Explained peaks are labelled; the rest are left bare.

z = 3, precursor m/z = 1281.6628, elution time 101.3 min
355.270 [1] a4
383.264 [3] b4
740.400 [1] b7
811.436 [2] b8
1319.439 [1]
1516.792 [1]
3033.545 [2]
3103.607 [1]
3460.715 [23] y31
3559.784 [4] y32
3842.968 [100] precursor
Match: LAVVPEMAPVVQVLVYSM(+15.99)LPSETVIAHSMNFPTEK (0.35) / LAVVPEMAPVVQVLVYSMLPSETVIAHSM(+15.99)NFPTEK (0.20)
Precursor neutral mass: 3841.967 Da

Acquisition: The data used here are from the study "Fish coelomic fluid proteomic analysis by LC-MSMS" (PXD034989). Digested with trypsin. The instrument in this experiment was timsTOF Pro.